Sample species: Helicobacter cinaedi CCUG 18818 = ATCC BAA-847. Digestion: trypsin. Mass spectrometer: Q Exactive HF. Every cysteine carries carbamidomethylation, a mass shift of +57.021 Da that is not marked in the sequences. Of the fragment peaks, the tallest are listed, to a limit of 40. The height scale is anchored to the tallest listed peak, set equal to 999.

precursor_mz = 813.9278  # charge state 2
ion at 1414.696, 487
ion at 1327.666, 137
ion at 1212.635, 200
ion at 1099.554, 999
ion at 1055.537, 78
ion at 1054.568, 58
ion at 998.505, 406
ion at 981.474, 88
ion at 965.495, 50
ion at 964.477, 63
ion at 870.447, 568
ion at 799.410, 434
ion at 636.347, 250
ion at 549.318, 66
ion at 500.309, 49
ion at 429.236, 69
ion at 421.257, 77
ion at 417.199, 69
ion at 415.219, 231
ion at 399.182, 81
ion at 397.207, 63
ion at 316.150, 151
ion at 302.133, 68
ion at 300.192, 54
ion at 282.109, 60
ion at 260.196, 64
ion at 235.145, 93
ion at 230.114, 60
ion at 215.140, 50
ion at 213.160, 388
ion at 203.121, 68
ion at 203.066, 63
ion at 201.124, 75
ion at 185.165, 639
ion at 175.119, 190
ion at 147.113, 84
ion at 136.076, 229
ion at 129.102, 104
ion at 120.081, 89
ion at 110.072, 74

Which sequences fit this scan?
LVSDITQAYSQFVR
Reliability: high, 99%
Lower-ranked matches: nothing close

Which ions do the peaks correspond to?
120.08 [imm(F)]; 136.08 [imm(Y)]; 175.12 [y1+]; 185.17 [a2+]; 203.07 [internal-SD]; 213.16 [b2+]; 215.14 [internal-IT]; 230.11 [internal-TQ]; 300.19 [b3+]; 302.13 [internal-VSD]; 316.15 [internal-SDI]; 397.21 [b4-H2O+]; 415.22 [b4+]; 417.20 [internal-SDIT]; 421.26 [y3+]; 549.32 [y4+]; 636.35 [y5+]; 799.41 [y6+]; 870.45 [y7+]; 981.47 [y8-NH3+]; 998.51 [y8+]; 1099.55 [y9+]; 1212.64 [y10+]; 1327.67 [y11+]; 1414.70 [y12+]

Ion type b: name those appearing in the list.
b2, b3 and b4.

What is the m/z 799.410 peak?
Peak m/z 799.410 -> y6+: the last 6 residues (YSQFVR), charge 1+.